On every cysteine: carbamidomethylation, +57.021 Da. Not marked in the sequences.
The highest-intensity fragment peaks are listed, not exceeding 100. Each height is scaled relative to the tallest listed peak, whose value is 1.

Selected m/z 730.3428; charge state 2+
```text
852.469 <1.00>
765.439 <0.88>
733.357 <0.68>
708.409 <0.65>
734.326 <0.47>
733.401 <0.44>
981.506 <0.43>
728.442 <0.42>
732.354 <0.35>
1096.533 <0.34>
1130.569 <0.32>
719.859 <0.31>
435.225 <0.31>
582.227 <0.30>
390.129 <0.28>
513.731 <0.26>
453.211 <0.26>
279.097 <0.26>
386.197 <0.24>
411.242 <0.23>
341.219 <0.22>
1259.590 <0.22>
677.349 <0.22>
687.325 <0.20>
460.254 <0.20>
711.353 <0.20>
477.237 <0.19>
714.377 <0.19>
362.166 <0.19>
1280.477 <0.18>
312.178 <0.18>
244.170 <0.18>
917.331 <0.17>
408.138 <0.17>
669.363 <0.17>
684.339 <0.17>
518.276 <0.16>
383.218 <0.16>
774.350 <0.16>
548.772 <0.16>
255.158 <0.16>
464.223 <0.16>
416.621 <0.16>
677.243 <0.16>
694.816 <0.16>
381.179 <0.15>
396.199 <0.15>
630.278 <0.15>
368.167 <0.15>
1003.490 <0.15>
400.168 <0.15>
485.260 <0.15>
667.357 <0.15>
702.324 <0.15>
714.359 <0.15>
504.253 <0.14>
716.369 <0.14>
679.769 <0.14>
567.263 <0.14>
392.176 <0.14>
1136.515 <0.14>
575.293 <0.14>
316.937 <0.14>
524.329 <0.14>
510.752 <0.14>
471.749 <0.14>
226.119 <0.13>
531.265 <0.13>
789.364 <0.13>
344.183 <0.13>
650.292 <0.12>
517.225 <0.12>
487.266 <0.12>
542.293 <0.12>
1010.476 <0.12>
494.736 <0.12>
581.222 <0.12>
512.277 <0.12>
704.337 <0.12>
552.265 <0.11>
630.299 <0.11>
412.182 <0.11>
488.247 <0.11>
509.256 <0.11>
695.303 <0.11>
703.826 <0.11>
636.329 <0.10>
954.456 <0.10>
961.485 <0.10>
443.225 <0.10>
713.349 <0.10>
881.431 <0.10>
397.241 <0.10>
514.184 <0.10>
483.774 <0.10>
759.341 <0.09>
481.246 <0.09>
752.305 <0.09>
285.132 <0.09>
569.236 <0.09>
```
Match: AEYDESGPSIVHR
Estimated confidence: secure, 99%
Other candidates: none
Modifications: none
Formula: C62H94N18O23
Calculated mass: 1458.6739 Da
Mass error: -2.0 ppm
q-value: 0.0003
Order taken from the database: P8-S9, H12-R13
Assigned peaks: y2+ at 312.18 | y7++ at 383.22 | internal-EYD-H2O at 390.13 | internal-PSIV at 397.24 | internal-EYD at 408.14 | y3+ at 411.24 | y4+ at 524.33 | y10++ at 548.77 | y11++ at 630.30 | b6-H2O+ at 677.24 | y12++ at 694.82 | y6+ at 708.41 | y7+ at 765.44 | y8+ at 852.47 | y9+ at 981.51 | y10+ at 1096.53 | y11+ at 1259.59

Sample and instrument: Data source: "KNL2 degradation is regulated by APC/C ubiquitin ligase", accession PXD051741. The analysed material came from Arabidopsis thaliana. Protease: trypsin. Instrument of acquisition: maXis.